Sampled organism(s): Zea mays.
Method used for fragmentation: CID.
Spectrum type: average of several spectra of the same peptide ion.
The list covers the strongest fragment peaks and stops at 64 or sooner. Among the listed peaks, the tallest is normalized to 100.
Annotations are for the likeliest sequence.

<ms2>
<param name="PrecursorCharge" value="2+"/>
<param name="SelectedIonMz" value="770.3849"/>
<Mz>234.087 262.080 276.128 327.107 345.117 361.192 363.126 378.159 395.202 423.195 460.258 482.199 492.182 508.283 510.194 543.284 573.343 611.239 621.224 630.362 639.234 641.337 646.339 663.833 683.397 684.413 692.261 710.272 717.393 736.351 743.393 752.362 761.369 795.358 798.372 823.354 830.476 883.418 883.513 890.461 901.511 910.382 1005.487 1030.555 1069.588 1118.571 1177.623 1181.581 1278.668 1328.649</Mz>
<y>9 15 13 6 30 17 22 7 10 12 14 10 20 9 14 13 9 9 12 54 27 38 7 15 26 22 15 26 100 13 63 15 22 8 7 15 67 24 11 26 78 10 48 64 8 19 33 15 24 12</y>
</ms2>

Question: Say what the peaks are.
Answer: y2 +WR = 361.192, y3 +V = 460.258, y4 +L = 573.343, y5 +G = 630.362, y6 +S = 717.393, y7 +L = 830.476, y8 +A = 901.511, y9 +E = 1030.555, y10 +F = 1177.623, y11 +T = 1278.668, b2 +C(+57.02)T = 262.080, b3 +T = 363.126, b4 +F = 510.194, b5 +E = 639.234, b6 +A = 710.272, b7 +L = 823.354, b8 +S = 910.382, b3-H2O = 345.117, b4-H2O = 492.182, b5-H2O = 621.224, b6-H2O = 692.261, a2 = 234.087, a4 = 482.199, a5 = 611.239, a7 = 795.358, parent-H2O²⁺ = 761.369, internal TFE = 378.159

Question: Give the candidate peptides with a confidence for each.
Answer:
1. C(+57.02)TTFEALSGLVWR (0.99)

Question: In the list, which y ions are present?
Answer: y2, y3, y4, y5, y6, y7, y8, y9, y10 and y11.

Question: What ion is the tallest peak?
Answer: m/z 717.393, ion y6, the last 6 residues (SGLVWR), charge 1+.